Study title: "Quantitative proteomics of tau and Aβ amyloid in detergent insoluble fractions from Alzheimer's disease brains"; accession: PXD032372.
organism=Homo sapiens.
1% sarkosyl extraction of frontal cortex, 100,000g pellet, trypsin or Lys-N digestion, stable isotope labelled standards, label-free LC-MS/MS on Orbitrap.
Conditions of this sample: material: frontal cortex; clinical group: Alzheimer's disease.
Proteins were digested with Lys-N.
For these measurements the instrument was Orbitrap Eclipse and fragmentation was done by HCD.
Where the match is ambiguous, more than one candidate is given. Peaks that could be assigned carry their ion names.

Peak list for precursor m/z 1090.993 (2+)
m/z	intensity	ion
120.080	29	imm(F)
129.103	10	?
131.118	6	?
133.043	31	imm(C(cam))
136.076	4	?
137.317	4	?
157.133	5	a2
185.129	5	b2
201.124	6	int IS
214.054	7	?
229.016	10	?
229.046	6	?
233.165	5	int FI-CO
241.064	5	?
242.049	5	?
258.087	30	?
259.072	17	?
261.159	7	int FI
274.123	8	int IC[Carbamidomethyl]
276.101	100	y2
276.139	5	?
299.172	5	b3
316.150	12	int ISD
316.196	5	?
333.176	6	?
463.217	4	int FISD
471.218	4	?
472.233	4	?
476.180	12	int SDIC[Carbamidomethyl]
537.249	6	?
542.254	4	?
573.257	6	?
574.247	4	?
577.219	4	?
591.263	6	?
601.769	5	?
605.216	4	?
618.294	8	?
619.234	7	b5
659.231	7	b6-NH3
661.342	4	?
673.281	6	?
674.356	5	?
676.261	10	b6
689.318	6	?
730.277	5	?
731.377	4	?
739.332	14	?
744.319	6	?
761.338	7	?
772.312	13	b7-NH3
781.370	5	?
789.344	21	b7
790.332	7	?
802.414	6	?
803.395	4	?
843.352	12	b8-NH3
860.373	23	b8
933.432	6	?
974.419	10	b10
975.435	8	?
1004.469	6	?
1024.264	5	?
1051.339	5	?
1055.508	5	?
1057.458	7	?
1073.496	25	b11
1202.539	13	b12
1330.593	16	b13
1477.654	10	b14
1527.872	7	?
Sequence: ALNC[Carbamidomethyl]C[Carbamidomethyl]GLAGGVEQFISDIC[Carbamidomethyl]P (0.99)
Molecular formula: C91H145N25O31S3
Explained intensity: 56%
Cleavages seen: 12 of 19
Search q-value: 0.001
Cleavage: one end was not made by the enzyme
Residues whose order the peaks leave open: A1-L2, I15-I18, C19-P20